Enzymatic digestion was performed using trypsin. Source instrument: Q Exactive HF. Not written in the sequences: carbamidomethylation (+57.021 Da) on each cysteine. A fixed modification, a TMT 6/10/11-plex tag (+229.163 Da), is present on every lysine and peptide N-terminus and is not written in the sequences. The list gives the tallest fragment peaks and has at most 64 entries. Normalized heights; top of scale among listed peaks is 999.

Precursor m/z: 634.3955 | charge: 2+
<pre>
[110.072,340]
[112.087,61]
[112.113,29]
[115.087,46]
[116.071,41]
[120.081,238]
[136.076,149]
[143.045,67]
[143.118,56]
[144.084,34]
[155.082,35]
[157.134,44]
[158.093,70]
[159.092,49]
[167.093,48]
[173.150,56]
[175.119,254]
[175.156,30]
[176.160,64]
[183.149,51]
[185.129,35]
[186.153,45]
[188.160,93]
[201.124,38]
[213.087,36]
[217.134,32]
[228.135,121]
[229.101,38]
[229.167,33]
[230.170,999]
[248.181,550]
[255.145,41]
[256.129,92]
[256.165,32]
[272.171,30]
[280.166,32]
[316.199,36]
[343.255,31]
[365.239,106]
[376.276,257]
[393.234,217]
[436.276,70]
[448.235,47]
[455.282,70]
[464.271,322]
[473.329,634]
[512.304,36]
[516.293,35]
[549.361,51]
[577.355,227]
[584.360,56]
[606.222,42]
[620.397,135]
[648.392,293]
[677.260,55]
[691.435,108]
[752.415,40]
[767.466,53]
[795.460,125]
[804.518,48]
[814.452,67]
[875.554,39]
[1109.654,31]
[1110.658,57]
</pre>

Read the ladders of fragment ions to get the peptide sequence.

Taking the precursor at m/z 634.3955 with its charge of 2+, we get a neutral mass of 1266.776 Da.

The y-ion series, read from the C-terminus, with a start of 19.018 (water plus a proton):
y1 376.276: +357.258 = K(+229.16)
y2 473.329: +97.053 = P
y3 620.397: +147.068 = F
y4 691.435: +71.038 = A
y5 804.518: +113.083 = L/I
y6 875.554: +71.036 = A
Remainder from the last y ion to MH+: 392.23 = Y with the terminal +229.16

Series: b; read from: N-terminus; start: a proton (1.007):
b1 393.234: +392.227 = Y with the terminal +229.16
b2 464.271: +71.037 = A
b3 577.355: +113.084 = L/I
b4 648.392: +71.037 = A
b5 795.460: +147.068 = F
Whole peptide (MH+, less water) minus the last b ion: 454.31 = a gap (could be K(+229.16) + P, in either order)

Answer: the peptide is YAIAFPK, with calculated mass 1266.774 Da. Note that the steps do not separate L from I.

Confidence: 0.99
Marked peaks: 230.170 -> cleaved tag | 473.329 -> y2 | 464.271 -> b2 | 648.392 -> b4 | 376.276 -> y1 | 120.081 -> imm(F) | 577.355 -> b3 | 393.234 -> b1 | 136.076 -> imm(Y) | 620.397 -> y3 | 795.460 -> b5 | 691.435 -> y4 | 365.239 -> a1 | 436.276 -> a2 | 767.466 -> a5 | 549.361 -> a3 | 804.518 -> y5 | 157.134 -> int AI-CO | 875.554 -> y6 | 185.129 -> int AI | 256.165 -> int AIA